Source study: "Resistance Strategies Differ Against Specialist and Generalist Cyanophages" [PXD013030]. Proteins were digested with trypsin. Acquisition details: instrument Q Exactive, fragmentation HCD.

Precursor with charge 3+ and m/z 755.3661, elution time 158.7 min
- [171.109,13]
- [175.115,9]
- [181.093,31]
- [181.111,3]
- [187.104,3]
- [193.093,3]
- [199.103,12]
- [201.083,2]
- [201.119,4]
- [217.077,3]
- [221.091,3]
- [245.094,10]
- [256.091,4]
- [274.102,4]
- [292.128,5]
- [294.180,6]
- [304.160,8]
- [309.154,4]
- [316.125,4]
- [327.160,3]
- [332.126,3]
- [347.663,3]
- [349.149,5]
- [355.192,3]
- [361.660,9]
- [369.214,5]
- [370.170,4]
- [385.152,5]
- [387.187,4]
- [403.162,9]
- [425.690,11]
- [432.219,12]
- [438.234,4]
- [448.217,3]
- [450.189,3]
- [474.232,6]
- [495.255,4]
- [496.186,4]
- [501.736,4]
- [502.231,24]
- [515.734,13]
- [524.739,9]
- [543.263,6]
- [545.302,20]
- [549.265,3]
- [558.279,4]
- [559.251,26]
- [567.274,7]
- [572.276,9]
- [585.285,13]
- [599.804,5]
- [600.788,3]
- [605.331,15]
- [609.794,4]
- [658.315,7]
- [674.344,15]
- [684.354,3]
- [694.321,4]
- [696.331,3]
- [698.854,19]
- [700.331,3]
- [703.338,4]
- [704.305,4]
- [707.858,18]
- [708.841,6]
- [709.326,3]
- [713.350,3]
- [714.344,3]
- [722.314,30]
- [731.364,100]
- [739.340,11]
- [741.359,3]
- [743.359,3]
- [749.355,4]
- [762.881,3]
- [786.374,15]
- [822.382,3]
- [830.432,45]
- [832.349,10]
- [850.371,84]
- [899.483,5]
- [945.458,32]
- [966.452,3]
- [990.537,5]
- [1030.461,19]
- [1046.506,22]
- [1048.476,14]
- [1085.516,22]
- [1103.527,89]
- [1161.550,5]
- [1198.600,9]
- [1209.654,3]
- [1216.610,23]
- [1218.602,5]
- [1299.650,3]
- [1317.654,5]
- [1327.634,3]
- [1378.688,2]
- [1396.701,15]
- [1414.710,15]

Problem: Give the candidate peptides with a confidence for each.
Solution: M[Oxidation]PSAVGYQPTLGTDVGELQER
Match probability: 0.98

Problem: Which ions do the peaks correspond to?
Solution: y6+ at 731.364, y10+ at 1103.527, b8+ at 850.371, y7+ at 830.432, y8+ at 945.458, b7+ at 722.314, b6+ at 559.251, b5+ at 502.231, y11+ at 1216.610, y10-H2O+ at 1085.516, y9+ at 1046.506, y4+ at 545.302, y13-H2O++ at 698.854, b10-H2O+ at 1030.461, y13++ at 707.858, b8-CH4SO+ at 786.374, y5+ at 674.344, y13-H2O+ at 1396.701, y13+ at 1414.710, b10+ at 1048.476, PTLGTD internal at 585.285, y3+ at 432.219, b2+ at 245.094, y11-H2O+ at 1198.600, b4+ at 403.162, y2+ at 304.160, b7-CH4SO+ at 658.315, y10-H2O++ at 543.263, a5+ at 474.232, GYQ internal at 349.149, y12+ at 1317.654, b4-H2O+ at 385.152, YQ internal at 292.128, y11-H2O++ at 599.804, PTLG internal at 369.214, b11+ at 1161.550, a7+ at 694.321, GTD-H2O internal at 256.091, precursor-H2O+++ at 749.355, b5-CH4SO+ at 438.234, b6-CH4SO+ at 495.255, LGTD internal at 387.187, b7-H2O+ at 704.305, GTD internal at 274.102, y6-H2O+ at 713.350, y6-NH3+ at 714.344, a8+ at 822.382, y14-H2O++ at 762.881, y12-H2O+ at 1299.650, GY internal at 221.091, b3+ at 332.126, VGYQ internal at 448.217

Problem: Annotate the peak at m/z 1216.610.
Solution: m/z 1216.610 is assigned as y11+, that is, the last 11 residues (LGTDVGELQER), charge 1+.

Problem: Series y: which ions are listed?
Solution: y2, y3, y4, y5, y6, y7, y8, y9, y10, y11, y12 and y13.

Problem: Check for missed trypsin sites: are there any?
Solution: Missed sites: 0.